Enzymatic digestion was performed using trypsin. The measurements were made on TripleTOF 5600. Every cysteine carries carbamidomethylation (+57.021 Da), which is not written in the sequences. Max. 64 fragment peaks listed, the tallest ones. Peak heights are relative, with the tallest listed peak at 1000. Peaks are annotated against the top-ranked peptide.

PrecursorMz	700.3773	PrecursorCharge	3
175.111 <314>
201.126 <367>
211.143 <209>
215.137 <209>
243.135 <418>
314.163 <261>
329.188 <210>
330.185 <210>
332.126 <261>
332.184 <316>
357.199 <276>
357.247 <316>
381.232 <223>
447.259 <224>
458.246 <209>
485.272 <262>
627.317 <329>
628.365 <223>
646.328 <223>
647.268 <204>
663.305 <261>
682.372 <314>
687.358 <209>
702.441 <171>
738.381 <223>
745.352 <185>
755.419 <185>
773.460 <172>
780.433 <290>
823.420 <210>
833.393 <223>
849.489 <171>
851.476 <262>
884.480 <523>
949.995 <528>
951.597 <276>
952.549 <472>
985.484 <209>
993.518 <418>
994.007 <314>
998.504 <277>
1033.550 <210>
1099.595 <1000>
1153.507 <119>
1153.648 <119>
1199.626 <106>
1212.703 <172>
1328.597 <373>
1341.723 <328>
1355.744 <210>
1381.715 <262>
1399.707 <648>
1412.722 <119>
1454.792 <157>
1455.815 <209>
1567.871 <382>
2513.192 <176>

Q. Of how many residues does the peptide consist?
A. Its length is 19 residues.

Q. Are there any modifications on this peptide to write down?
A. No.

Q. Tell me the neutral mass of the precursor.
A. Computed: 2098.110 Da. Method: (m/z − 1.00728) × 3.

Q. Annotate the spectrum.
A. 201.126 [b2], 332.126 [int(MAE)], 357.247 [y3], 627.317 [b6-H2O], 780.433 [y7], 851.476 [y8], 884.480 [y16++], 949.995 [y17++], 993.518 [y18++], 1099.595 [y10], 1341.723 [y12], 1454.792 [y13], 1567.871 [y14]

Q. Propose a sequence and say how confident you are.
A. LSMAEILEIFTATGQHPLK (confidence 99%)

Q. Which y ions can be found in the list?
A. y3, y7, y8, y10, y12, y13, y14, y16, y17 and y18.

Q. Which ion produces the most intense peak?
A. The peak at m/z 1099.595 is the ion y10, which here means the last 10 residues (FTATGQHPLK), charge 1+.